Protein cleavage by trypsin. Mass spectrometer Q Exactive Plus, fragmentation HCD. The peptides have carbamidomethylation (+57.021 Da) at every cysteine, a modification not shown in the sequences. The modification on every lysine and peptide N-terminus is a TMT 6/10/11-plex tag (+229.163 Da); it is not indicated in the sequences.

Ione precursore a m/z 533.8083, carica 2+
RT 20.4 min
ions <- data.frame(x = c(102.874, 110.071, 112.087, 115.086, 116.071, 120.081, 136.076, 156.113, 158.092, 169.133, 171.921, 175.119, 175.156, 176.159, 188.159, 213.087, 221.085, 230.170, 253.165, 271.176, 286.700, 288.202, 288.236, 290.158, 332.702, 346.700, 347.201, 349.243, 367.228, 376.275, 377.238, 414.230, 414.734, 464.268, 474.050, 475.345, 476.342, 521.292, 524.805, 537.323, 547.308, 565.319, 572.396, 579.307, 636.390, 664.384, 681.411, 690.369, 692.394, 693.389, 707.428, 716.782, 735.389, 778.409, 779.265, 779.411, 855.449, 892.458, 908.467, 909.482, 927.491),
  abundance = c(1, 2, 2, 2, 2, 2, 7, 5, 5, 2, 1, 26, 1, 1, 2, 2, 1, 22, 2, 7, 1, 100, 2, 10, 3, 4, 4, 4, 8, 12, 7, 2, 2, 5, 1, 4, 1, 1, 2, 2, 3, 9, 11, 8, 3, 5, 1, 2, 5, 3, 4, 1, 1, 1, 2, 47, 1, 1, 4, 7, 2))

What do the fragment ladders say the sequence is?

The precursor ion (m/z 533.8083, charge 2+) has a neutral mass of 1065.602 Da.

Stepping through the b ions from the N-terminus, beginning from a proton (1.007):
b1 377.238: +376.231 = F with the terminal +229.16
b2 464.268: +87.030 = S
b3 565.319: +101.051 = T
b4 664.384: +99.065 = V
b5 779.411: +115.027 = D
Step from the final b ion to the whole peptide (MH+ - H2O): 269.19 = a gap that could be L/I + R

The steps fix FSTVD{269.19}, where a mass stands for residues that they leave open.

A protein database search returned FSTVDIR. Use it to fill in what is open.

269.19: IR, 269.185 by calculation
Peptide mass: 1065.602 Da (calculated).

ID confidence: 98%
Marked peaks:
ion	m/z
y1	175.119
y2	288.202
b1	377.238
b2	464.268
b3	565.319
b4	664.384
b5	779.411
y1-NH3	158.092
y2-NH3	271.176
b3-H2O	547.308
a1	349.243
a3	537.323
a4	636.390
prec-H2O++	524.805
immonium R-NH3	112.087
immonium F	120.081
tag ion	230.170
Another precursor seems to contribute: HPDIYAVPVK, charge 3, m/z 532.99; its peaks: y1 376.275, y2 475.345, y3 572.396, b3 579.307, b4 692.394, b5 855.449